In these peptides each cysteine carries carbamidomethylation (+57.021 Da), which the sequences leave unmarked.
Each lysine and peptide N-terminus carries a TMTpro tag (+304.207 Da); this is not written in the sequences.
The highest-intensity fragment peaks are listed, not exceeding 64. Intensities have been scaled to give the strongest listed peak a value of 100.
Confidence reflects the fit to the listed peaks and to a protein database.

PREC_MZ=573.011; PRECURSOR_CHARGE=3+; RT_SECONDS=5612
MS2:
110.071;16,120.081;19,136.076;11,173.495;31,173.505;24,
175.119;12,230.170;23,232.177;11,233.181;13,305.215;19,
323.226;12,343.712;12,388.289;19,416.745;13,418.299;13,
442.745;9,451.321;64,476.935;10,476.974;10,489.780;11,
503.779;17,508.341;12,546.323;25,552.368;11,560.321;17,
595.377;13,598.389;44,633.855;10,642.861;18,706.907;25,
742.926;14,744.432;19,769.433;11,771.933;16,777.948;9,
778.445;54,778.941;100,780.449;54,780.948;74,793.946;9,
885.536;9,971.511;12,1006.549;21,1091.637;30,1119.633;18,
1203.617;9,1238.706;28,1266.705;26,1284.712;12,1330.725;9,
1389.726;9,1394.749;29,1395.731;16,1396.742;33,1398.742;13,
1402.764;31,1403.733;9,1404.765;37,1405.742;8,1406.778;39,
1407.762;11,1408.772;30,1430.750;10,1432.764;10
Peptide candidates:
1. LREESSIFK (98%)
Modified residues: only the fixed ones
Theoretical neutral mass: 1716.0067 Da
Bonds covered: 5 of 8
Taxon: Mus musculus
Measured neutral mass: 1716.011 Da
Assignments:
451.321,y1
598.389,y2
1091.637,a7
1238.706,a8
1266.705,b8
1006.549,b6
120.081,imm. F
305.215,tag ion
1119.633,b7
503.779,b6++
560.321,b7++
416.745,b4++
418.299,b1
343.712,b3-NH3++
633.855,b8++
885.536,y5

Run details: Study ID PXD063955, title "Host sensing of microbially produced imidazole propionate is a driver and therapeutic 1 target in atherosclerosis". Sample from Mus musculus. Digested with trypsin. Note that the data were acquired on Orbitrap Fusion with HCD fragmentation.